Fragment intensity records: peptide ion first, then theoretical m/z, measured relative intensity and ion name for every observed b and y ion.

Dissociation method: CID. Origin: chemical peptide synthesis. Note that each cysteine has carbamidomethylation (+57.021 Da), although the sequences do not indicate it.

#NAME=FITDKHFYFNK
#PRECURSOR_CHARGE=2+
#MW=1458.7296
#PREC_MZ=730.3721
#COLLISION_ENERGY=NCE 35
#m/z  height  ion
261.156  2502  y2
261.160  2502  b2
303.168  78  b5^2
362.207  815  b3
371.698  90  b6^2
408.224  2764  y3
428.211  229  y6^2
445.232  71  b7^2
477.234  2050  b4
492.259  552  y7^2
526.764  131  b8^2
549.772  733  y8^2
571.287  2996  y4
600.296  6968  y9^2
600.298  6968  b9^2
605.329  1488  b5
656.838  2607  y10^2
657.319  2607  b10^2
718.356  4702  y5
742.388  100  b6
855.415  10000  y6
889.457  3489  b7
983.510  4731  y7
1052.520  2776  b8
1098.537  699  y8
1199.584  7446  y9
1199.588  7446  b9
1312.668  399  y10
1313.631  791  b10

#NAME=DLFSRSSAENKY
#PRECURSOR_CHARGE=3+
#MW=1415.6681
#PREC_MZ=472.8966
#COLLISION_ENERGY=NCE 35
#m/z  height  ion
182.081  96  y1
229.118  1508  b2
277.134  26  y4^2
310.164  61  b5^2
310.176  61  y2
312.653  184  y5^2
353.680  40  b6^2
356.169  70  y6^2
376.187  338  b3
397.196  405  b7^2
399.685  58  y7^2
424.219  455  y3
432.714  175  b8^2
463.219  165  b4
477.736  25  y8^2
497.235  94  b9^2
521.252  2686  y9^2
553.262  379  y4
554.257  174  b10^2
594.786  10000  y10^2
618.304  274  b11^2
619.320  68  b5
624.299  390  y5
651.328  9  y11^2
706.352  35  b6
711.331  42  y6
793.384  58  b7
798.363  46  y7
864.421  23  b8
993.464  9  b9
1107.506  7  b10

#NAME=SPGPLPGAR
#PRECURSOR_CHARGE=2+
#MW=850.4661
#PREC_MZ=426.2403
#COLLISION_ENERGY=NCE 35
#m/z  height  ion
175.119  145  y1
185.092  1304  b2
200.619  257  y4^2
242.114  1085  b3
246.156  43  y2
257.161  425  y5^2
303.178  280  y3
305.687  1262  y6^2
334.198  4285  y7^2
339.166  81  b4
382.724  6118  y8^2
400.230  10000  y4
452.250  776  b5
513.314  1149  y5
549.303  70  b6
606.325  19  b7
610.367  3225  y6
667.389  5454  y7
677.362  105  b8
764.441  436  y8

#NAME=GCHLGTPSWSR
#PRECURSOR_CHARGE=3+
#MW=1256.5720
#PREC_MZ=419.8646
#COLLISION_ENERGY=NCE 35
#m/z  height  ion
131.579  13  y2^2
175.119  413  y1
178.063  11  b3^2
218.059  191  b2
224.619  144  y3^2
262.151  459  y2
263.116  175  b5^2
313.639  1046  b6^2
316.661  10000  y5^2
355.118  156  b3
362.166  1038  b7^2
367.185  315  y6^2
405.682  4988  b8^2
448.230  1382  y3
452.238  85  y8^2
468.202  249  b4
498.721  466  b9^2
525.224  239  b5
535.262  1215  y4
542.237  277  b10^2
626.271  3865  b6
632.315  1343  y5
723.324  20  b7
733.363  12  y6
810.356  97  b8

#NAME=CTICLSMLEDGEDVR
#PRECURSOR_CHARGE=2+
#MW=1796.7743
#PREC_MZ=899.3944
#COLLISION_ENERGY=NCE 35
#m/z  height  ion
262.086  215  b2
274.187  1265  y2
375.170  889  b3
389.214  1046  y3
410.178  92  y7^2
518.257  1024  y4
532.240  40  y9^2
535.200  1148  b4
575.278  3047  y5
632.298  323  y11^2
648.284  1090  b5
690.305  5405  y6
712.313  552  y12^2
735.316  1125  b6
768.855  1243  y13^2
819.348  7705  y7
819.379  7705  y14^2
866.357  1831  b7
932.432  6870  y8
979.441  1512  b8
1063.472  4395  y9
1108.484  1273  b9
1150.505  10000  y10
1223.510  1251  b10
1263.589  3064  y11
1280.532  293  b11
1409.575  856  b12
1423.619  4402  y12
1524.601  1005  b13
1536.703  1084  y13
1623.670  775  b14
1637.751  9  y14